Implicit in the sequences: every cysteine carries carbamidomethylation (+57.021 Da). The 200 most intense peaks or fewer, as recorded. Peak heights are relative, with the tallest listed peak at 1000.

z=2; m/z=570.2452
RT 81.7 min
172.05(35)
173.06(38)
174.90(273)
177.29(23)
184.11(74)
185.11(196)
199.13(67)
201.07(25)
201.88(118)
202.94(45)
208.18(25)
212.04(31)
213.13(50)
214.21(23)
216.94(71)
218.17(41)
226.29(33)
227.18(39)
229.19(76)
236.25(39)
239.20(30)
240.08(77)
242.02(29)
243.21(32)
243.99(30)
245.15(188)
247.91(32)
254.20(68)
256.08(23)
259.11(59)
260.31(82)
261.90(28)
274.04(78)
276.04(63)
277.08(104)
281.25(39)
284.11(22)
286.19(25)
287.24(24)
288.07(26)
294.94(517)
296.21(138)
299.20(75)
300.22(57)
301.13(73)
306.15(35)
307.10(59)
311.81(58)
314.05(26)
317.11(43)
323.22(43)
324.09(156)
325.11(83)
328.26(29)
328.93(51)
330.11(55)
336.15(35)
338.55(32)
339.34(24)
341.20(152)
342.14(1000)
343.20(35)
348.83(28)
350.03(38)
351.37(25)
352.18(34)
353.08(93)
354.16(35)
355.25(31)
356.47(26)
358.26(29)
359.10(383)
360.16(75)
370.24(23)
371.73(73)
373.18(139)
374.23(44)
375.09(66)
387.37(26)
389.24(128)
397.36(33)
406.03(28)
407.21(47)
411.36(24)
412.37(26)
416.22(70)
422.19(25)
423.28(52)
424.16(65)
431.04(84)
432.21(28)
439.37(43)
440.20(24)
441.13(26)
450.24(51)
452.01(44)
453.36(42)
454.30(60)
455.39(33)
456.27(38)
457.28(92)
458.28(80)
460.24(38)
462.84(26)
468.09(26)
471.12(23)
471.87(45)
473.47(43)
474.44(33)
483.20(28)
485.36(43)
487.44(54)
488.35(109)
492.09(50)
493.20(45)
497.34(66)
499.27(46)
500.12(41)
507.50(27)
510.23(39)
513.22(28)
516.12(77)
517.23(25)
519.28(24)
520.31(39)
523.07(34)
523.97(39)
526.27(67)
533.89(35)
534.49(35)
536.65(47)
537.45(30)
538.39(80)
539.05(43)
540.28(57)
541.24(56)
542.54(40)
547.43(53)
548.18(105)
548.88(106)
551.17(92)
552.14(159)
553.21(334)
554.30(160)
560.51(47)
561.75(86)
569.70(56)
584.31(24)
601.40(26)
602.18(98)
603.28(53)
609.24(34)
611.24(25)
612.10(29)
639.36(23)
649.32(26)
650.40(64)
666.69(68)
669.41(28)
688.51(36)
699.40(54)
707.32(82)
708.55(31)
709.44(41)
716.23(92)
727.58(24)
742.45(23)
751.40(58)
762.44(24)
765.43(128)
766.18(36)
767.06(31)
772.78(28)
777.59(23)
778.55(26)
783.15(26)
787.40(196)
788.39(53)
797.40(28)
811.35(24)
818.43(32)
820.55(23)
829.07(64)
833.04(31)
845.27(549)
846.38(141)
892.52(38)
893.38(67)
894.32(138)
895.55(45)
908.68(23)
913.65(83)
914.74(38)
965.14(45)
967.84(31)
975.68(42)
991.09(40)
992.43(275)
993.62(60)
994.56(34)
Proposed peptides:
1. DGRSWNEFE, confident
Calculated mass: 1138.4680 Da; Error: +6.9 ppm; Backbone bonds with an ion: 6 of 8; Measured neutral mass: 1138.476 Da; Order not fixed by the main ion series: D1-G2, R3-S4
Ions assigned: 173.06 b2; 277.08 y2-H2O; 294.94 y2; 359.10 b6²⁺; 416.22 b4; 424.16 y3; 538.39 y4; 602.18 b5; 716.23 b6; 845.27 b7; 846.38 b7 M+1; 992.43 b8; 993.62 b8 M+1

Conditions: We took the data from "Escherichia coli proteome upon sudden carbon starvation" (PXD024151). This one is from Escherichia coli. The study compares the proteome of Escherichia coli in exponential growth in LB with cells that were suddenly shifted to carbon-free M9 salts for 4 hours. Each condition has two biological replicates, analysed label-free. Sample details: material: cells. Peptides were produced with trypsin as the protease. Instrument = LTQ Orbitrap Elite; fragmentation = CID. Low-resolution MS/MS; allow 0.5 m/z on fragment masses.